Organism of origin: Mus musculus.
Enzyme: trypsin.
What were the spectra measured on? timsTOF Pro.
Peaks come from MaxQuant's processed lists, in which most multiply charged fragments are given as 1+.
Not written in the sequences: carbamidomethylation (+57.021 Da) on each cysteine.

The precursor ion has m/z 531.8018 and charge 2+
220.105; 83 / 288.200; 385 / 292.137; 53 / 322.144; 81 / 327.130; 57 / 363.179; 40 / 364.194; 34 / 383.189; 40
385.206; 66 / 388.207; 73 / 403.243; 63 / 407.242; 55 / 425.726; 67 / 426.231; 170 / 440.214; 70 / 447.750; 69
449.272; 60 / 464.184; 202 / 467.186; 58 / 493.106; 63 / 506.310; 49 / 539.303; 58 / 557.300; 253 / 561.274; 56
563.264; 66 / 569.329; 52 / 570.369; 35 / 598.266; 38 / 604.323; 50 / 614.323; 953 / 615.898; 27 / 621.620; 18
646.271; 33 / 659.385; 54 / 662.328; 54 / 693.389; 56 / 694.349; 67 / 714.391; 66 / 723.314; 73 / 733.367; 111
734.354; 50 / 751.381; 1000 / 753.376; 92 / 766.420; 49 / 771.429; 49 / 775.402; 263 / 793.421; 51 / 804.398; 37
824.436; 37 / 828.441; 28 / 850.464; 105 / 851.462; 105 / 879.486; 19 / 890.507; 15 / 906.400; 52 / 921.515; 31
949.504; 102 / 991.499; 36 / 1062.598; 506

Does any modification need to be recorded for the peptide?
None to report.

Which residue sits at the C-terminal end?
R (arginine).

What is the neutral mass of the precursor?
1061.589 Da, the result of (m/z minus 1.00728) times 2.

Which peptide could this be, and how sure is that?
- LVVHGPGDIR (confidence 0.99)

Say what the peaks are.
* 751.381 = y7
* 614.323 = y6
* 1062.598 = p
* 288.200 = y2
* 775.402 = b8
* 557.300 = y5
* 733.367 = y7-18
* 851.462 = y8 13C
* 850.464 = y8
* 949.504 = y9
* 388.207 = b8^2
* 425.726 = y8^2
* 539.303 = y5-18
* 327.130 = internal GPGD
* 292.137 = internal HGP
* 734.354 = y7-17
* 506.310 = b5
* 383.189 = internal PGDI

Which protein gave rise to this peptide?
Sorbitol dehydrogenase (Sord, Q64442), residues 12 to 21 (not unique: other genes encoding it, 1).

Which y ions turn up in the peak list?
y2, y5, y6, y7, y8 and y9.